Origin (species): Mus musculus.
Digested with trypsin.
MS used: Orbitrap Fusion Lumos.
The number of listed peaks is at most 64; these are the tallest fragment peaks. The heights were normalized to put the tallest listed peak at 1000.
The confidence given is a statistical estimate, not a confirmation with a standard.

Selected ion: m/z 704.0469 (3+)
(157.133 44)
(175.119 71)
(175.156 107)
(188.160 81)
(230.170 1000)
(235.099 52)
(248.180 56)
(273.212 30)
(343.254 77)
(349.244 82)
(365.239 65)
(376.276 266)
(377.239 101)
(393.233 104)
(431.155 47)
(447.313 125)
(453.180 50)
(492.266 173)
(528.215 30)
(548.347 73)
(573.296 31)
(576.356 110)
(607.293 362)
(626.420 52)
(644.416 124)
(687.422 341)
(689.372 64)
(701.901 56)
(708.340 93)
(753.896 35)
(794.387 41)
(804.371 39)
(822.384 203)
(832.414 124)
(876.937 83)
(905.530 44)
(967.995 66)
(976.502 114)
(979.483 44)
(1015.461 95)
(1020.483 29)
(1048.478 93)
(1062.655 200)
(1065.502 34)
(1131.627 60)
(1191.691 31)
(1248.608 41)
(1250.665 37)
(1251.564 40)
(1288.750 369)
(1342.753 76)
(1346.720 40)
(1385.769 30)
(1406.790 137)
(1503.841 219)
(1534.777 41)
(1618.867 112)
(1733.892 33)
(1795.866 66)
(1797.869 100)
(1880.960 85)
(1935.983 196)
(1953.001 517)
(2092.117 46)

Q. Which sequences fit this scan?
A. [TMT6plex]-FDDTNPEK[TMT6plex]EEAK[TMT6plex] (almost certain)

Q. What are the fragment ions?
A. 230.170 whole tag; 349.244 a1+; 376.276 y1+; 377.239 b1+; 447.313 y2+; 492.266 b2+; 576.356 y3+; 607.293 b3+; 701.901 y8++; 708.340 b4+; 794.387 a5+; 804.371 b5-H2O+; 822.384 b5+; 832.414 b10++; 1020.483 a7+; 1048.478 b7+; 1062.655 y5+; 1191.691 y6+; 1288.750 y7+; 1385.769 y8-NH3+; 1503.841 y9+; 1534.777 b9+; 1618.867 y10+; 1733.892 y11+

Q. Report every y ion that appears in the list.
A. y1, y2, y3, y5, y6, y7, y8, y9, y10 and y11.

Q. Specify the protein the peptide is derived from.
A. Glutamine--tRNA ligase (Qars1, Q8BML9), residues 302 to 313.

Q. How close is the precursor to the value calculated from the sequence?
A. That is an error of -0.5 ppm, since the calculated m/z is 704.0472.